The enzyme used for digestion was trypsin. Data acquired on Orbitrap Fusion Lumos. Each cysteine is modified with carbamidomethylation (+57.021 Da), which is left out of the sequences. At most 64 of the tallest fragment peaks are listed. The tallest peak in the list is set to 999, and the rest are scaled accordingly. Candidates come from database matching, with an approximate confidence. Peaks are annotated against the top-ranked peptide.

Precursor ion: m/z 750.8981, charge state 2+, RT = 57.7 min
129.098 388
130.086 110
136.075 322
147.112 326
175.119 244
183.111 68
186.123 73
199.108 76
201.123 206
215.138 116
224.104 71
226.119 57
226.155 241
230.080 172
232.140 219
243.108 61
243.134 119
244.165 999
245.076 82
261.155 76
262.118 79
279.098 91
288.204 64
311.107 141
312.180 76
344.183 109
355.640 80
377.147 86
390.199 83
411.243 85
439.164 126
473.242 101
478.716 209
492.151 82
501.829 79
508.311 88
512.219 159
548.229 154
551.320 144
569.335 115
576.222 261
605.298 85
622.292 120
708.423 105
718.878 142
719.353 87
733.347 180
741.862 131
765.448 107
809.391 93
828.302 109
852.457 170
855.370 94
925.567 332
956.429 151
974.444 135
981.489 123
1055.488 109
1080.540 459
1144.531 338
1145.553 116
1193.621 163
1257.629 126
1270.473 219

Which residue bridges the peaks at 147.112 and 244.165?
The spacing of 97.053 matches proline (P), whose residue mass is 97.053.

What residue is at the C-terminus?
That is lysine (K).

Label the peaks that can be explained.
* 147.112 = y1+ +K
* 244.165 = y2+ +P
* 925.567 = y9+
* 311.107 = b2+ +YM(ox)
* 439.164 = b3+ +Q
* 576.222 = b4+ +H
* 974.444 = b8+
* 1257.629 = b11+ +VAL
* 130.086 = y1-NH3+
* 226.155 = y2-H2O+
* 809.391 = b7-CH4SO+
* 956.429 = b8-H2O+
* 478.716 = b8-H2O++
* 1055.488 = b9-H2O+
* 1080.540 = b10-CH4SO+
* 548.229 = a4+
* 136.075 = Imm-Y

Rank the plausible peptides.
YM(ox)QHPTVTVALPK
Conf.: firm
Other possibilities: -